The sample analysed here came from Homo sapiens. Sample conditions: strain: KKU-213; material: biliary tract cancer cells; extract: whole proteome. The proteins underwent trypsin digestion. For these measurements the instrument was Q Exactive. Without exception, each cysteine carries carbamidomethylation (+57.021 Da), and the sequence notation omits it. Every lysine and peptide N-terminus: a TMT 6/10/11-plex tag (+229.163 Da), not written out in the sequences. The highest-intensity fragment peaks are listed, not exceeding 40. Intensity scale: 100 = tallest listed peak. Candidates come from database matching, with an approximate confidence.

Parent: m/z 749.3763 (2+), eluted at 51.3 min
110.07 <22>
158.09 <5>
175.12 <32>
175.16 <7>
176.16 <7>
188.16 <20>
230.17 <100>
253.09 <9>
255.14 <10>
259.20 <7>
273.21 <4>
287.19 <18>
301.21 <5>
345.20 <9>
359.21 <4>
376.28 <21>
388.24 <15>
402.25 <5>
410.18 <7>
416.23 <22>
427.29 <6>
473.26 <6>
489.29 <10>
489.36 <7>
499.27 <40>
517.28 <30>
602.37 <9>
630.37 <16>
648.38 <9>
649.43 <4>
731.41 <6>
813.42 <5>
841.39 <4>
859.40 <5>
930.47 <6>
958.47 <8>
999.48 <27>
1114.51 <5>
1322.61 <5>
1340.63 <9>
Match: GPN(deam)GESSVIHDR
Certainty: 99%
Formula: C59[13C]4H101N18[15N]O23 | Calculated mass: 1496.7422 Da | Matched intensity: 53% | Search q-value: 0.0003 | Residues the ladder does not order: G4-E5, I9-D11
Fragment matches:
110.07 <22> [Imm-H]
158.09 <5> [y1-NH3+]
175.12 <32> [y1+]
175.16 <7> [n/a]
176.16 <7> [n/a]
188.16 <20> [n/a]
230.17 <100> [whole tag]
253.09 <9> [n/a]
255.14 <10> [n/a]
259.20 <7> [a1+]
273.21 <4> [n/a]
287.19 <18> [b1+]
301.21 <5> [n/a]
345.20 <9> [n/a]
359.21 <4> [n/a]
376.28 <21> [n/a]
388.24 <15> [n/a]
402.25 <5> [n/a]
410.18 <7> [y3-NH3+]
416.23 <22> [n/a]
427.29 <6> [n/a]
473.26 <6> [n/a]
489.29 <10> [n/a]
489.36 <7> [n/a]
499.27 <40> [b3+]
517.28 <30> [n/a]
602.37 <9> [n/a]
630.37 <16> [n/a]
648.38 <9> [n/a]
649.43 <4> [n/a]
731.41 <6> [n/a]
813.42 <5> [y7+]
841.39 <4> [b7-H2O+]
859.40 <5> [b7+]
930.47 <6> [a8+]
958.47 <8> [b8+]
999.48 <27> [y9+]
1114.51 <5> [y10+]
1322.61 <5> [n/a]
1340.63 <9> [n/a]